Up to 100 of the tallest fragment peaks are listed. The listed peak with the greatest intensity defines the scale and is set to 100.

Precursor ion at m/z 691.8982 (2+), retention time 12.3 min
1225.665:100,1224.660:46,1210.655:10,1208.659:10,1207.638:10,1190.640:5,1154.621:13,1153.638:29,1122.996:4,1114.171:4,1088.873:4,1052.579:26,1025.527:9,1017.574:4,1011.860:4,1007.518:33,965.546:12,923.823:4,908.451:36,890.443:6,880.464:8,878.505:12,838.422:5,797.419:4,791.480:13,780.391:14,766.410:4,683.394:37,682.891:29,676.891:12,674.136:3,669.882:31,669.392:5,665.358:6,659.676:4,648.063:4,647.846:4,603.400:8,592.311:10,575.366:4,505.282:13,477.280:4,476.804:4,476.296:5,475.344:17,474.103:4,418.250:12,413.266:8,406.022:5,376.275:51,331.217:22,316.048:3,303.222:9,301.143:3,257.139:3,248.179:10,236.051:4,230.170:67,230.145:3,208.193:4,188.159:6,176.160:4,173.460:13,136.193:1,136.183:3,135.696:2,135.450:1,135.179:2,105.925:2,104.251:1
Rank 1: (+229.16)-TSSSTSQVK(+229.16)
ID confidence: confident
Other possibilities: -
PTMs: a TMT 6/10/11-plex tag on the N-terminus and a TMT 6/10/11-plex tag on K9
Formula: C52[13C]8H105N13[15N]2O21
Precursor error: -0.0 ppm
Bonds covered: 7 of 8
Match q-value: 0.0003
Observed mass: 1381.782 Da
Annotation: cleaved tag at 230.17 | y1 at 376.28 | precursor-H2O 2+ iso1 at 683.39 | b7 at 908.45 | b8 at 1007.52 | precursor-H2O 2+ at 682.89 | y8 at 1052.58 | b1 at 331.22 | y2 at 475.34 | b6 at 780.39 | b3 at 505.28 | y5 at 791.48 | y7 at 965.55 | y6 at 878.51 | b2 at 418.25 | b4 at 592.31 | a1 at 303.22 | y3 at 603.40 | b7-H2O at 890.44 | a3 at 477.28

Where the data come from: The analysed material came from Arabidopsis thaliana. Recorded for this sample: material: seedling. Protease used: trypsin. MS instrument: Q Exactive | fragmentation: HCD.